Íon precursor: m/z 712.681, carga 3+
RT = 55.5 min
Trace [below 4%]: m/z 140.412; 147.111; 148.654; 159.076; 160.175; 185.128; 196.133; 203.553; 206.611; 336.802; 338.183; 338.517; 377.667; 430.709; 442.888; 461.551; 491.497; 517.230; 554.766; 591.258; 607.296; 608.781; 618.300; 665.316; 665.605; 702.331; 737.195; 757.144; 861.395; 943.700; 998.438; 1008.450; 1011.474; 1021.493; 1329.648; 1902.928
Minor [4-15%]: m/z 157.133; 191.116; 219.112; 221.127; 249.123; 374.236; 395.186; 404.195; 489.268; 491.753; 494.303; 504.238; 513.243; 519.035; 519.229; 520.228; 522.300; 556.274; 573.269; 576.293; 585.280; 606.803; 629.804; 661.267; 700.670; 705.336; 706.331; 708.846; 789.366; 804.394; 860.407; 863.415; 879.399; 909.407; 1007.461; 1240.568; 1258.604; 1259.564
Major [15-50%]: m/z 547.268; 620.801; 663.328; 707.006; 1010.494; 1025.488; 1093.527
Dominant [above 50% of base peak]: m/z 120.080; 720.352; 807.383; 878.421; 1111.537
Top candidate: ALSLHPDEFTFASGSSDNIK
Assignment confidence: 99%
Elemental formula: C94H142N24O33
Explained intensity: 79%
Backbone bonds with an ion: 13 of 19
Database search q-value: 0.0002
Protein match: Pre-mRNA-splicing factor prp5 (prp5, O13615)
Taxon: Schizosaccharomyces pombe
Precursor neutral mass: 2135.021 Da
Stretches of unproven order: A1-L2, S3-H5, P6-E8, N18-I19
Fragment ions: 120.080 [imm(F)], 147.111 [y1], 157.133 [a2], 159.076 [AS internal], 185.128 [b2], 191.116 [FA-28 internal], 219.112 [FA internal], 221.127 [FT-28 internal], 249.123 [FT internal], 338.183 [SLH internal], 374.236 [y3], 395.186 [y8-18^2+], 404.195 [y8^2+], 430.709 [y9-18^2+], 489.268 [y4], 494.303 [a5], 504.238 [y10-18^2+], 513.243 [y10^2+], 522.300 [b5], 547.268 [b10-18^2+], 554.766 [y11-18^2+], 556.274 [b10^2+], 576.293 [y5], 620.801 [b11-18^2+], 629.804 [b11^2+], 663.328 [y6], 665.316 [b12^2+], 702.331 [y7-18], 707.006 [prec-17^3+], 708.846 [b13^2+], 720.352 [y7], 789.366 [y8-18], 807.383 [y8], 860.407 [y9-18], 861.395 [y9-17], 863.415 [b8], 878.421 [y9], 1007.461 [y10-18], 1008.450 [y10-17], 1010.494 [b9], 1025.488 [y10], 1093.527 [b10-18], 1111.537 [b10], 1258.604 [b11], 1329.648 [b12]

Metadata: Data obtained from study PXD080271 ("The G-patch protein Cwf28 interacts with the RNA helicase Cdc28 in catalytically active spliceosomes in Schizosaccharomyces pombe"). This sample is of Schizosaccharomyces pombe origin. Experimental condition: strain: h- cwf28-TAP::KanMX4; genotype: Cwf28 C-terminally TAP-tagged; material: tandem affinity purification eluate from cells; treatment: bait: Cwf28-TAP; medium: YE + 5S, 32 °C; extract: tandem affinity purification, tryptic digest. Proteins were proteolysed with trypsin. The spectra come from LTQ Orbitrap Elite, and fragmentation was by HCD.